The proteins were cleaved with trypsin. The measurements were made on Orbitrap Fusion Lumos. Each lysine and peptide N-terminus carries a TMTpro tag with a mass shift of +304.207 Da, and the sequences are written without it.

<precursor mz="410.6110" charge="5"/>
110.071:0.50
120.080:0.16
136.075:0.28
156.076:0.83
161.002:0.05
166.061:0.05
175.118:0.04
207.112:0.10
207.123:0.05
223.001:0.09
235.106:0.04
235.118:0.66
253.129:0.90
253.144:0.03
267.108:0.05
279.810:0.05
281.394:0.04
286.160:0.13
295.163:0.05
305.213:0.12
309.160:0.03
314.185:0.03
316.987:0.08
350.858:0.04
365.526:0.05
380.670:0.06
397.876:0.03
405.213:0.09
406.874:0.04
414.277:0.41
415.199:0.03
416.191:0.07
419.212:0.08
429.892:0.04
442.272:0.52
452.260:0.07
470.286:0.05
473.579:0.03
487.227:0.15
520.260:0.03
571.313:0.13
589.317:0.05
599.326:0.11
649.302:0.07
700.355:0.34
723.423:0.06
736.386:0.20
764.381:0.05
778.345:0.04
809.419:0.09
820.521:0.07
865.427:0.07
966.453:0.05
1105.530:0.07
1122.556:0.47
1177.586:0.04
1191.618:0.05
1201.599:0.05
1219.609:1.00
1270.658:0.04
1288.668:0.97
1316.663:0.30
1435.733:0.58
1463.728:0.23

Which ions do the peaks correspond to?
156.076: y1
253.129: y2
416.191: y3
487.227: y4
442.272: b1
571.313: b2
286.160: b2++
700.355: b3
419.212: b4++
279.810: b4+++
966.453: b5
1122.556: b6
1219.609: b7
1316.663: b8
1463.728: b9
235.118: y2-H2O
1105.530: b6-NH3
1201.599: b7-H2O
414.277: a1
1191.618: a7
1288.668: a8
1435.733: a9
207.112: internal AY-CO
235.106: internal AY
267.108: internal EH
520.260: internal HERP
110.071: Imm-H
120.080: Imm-F
136.075: Imm-Y
305.213: intact tag

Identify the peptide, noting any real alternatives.
1. HEEHERPPFVAYPH: 99%

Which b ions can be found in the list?
b1, b2, b3, b4, b5, b6, b7, b8 and b9.